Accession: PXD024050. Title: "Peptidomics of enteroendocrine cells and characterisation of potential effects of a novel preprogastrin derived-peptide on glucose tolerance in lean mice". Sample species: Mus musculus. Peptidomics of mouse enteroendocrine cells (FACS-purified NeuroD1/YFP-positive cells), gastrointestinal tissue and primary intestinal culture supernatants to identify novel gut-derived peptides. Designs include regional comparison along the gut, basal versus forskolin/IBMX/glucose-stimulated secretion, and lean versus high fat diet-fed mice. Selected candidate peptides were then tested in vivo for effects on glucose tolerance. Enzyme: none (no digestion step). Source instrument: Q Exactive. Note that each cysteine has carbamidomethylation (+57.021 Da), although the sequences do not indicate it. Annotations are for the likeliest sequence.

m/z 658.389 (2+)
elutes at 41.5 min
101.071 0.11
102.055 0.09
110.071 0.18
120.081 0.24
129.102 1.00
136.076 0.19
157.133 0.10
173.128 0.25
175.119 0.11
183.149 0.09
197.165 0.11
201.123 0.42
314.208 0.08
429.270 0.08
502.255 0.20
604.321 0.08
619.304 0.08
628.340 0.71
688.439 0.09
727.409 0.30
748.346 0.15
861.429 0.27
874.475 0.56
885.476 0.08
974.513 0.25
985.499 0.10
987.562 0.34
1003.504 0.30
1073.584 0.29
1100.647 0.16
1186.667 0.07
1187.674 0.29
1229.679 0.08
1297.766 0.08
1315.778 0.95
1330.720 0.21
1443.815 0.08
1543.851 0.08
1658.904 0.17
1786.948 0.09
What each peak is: 175.119 [y1 +R] | 628.340 [y6] | 727.409 [y7 +V] | 874.475 [y8 +F] | 987.562 [y9 +L] | 1100.647 [y10 +I] | 1187.674 [y11 +S] | 688.439 [b6] | 1315.778 [precursor] | 314.208 [int. SIL] | 120.081 [immonium F]
ID: KSILFVPTSAPR, 99%
Elemental formula: C61H102N16O16; Calculated mass: 1314.7660 Da; Intensity explained: 42%; Bonds covered: 7 of 11; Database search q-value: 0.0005; Precursor neutral mass: 1314.763 Da; Order not shown by the fragments: P7-P11